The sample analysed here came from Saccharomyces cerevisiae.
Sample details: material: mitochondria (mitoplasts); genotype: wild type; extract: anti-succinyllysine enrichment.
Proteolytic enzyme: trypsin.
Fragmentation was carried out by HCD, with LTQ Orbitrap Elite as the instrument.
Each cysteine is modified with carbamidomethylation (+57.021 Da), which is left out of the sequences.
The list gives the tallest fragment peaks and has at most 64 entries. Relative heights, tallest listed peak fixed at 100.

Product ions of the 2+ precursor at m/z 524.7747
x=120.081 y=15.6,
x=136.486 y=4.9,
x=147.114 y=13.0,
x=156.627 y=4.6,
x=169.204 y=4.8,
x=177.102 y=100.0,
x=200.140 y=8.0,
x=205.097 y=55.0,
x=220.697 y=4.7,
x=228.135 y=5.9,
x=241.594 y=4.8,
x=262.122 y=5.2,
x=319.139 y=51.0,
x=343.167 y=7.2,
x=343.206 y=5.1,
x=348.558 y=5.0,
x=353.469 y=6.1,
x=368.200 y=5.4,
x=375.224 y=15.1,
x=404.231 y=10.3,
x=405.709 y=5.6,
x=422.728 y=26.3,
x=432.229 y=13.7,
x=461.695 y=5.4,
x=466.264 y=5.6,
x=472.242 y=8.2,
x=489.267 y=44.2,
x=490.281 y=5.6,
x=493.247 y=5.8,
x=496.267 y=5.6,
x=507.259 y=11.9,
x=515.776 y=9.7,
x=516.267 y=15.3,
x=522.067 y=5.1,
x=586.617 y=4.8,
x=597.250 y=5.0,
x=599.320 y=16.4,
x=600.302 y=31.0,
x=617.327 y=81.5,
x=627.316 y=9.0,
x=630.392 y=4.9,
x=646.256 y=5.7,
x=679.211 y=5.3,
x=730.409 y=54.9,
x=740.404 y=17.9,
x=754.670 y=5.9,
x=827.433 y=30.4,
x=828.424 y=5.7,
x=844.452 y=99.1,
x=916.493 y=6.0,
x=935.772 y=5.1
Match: GFNLQNK[+100.0160]K [75%]; alternatively GFNLQNKK[+100.0160] [25%]
Too few site-determining ions to place the modification firmly.
Taxon: Saccharomyces cerevisiae
Interpreted peaks, taking the likeliest candidate:
147.11  y1 +K
375.22  y2 +K[+100.0160]
489.27  y3 +N
617.33  y4 +Q
730.41  y5 +L
844.45  y6 +N
422.73  y6^2+
496.27  y7^2+ +F
205.10  b2 +GF
319.14  b3 +N
432.23  b4 +L
472.24  y3-17
600.30  y4-17
827.43  y6-17
177.10  a2
404.23  a4
515.78  precursor-18^2+
516.27  precursor-17^2+
200.14  int. NL-28
228.14  int. NL
120.08  imm(F)